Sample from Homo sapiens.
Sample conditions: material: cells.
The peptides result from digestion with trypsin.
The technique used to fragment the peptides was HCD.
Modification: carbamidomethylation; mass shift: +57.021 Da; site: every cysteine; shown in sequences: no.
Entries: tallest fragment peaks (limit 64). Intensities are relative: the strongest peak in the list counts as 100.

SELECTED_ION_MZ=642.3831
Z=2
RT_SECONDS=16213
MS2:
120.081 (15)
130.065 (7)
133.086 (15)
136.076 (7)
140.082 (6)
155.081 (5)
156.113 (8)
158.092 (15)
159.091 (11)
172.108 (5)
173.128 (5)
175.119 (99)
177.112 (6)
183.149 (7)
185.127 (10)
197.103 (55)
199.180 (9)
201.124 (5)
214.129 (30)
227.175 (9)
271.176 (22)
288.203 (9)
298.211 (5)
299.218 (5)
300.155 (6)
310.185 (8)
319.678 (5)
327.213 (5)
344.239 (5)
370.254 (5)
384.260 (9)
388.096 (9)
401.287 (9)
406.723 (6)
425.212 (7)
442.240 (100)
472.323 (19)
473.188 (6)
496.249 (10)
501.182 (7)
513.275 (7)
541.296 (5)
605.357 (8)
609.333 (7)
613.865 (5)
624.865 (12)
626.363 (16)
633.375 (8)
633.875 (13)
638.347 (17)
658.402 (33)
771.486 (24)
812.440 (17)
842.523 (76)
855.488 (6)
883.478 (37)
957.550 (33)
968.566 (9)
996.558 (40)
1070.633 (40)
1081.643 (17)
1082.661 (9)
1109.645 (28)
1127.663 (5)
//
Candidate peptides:
  GRLDALWALLR (very high)
Modified residues: none | Formula: C59H98N18O14 | Calculated monoisotopic mass: 1282.7510 Da | Error: +0.5 ppm | Organism: Homo sapiens | Observed mass: 1282.752 Da
Identified fragments: 158.09 (y1-NH3), 159.09 (Imm-W), 175.12 (y1), 185.13 (internal AL), 197.10 (b2-NH3), 199.18 (internal LL-CO), 214.13 (b2), 227.18 (internal LL), 271.18 (y2-NH3), 288.20 (y2), 298.21 (internal ALL), 299.22 (a3), 300.16 (internal LDA), 310.19 (b3-NH3), 327.21 (b3), 384.26 (y3-NH3), 401.29 (y3), 406.72 (b7(2+)), 425.21 (b4-NH3), 442.24 (b4), 472.32 (y4), 496.25 (b5-NH3), 513.28 (b5), 605.36 (y10-NH3(2+)), 609.33 (b6-NH3), 613.87 (y10(2+)), 626.36 (b6), 633.38 (precursor-H2O(2+)), 633.88 (precursor-NH3(2+)), 658.40 (y5), 771.49 (y6), 812.44 (b7), 842.52 (y7), 883.48 (b8), 957.55 (y8), 968.57 (a9), 996.56 (b9), 1070.63 (y9), 1081.64 (a10), 1109.65 (b10)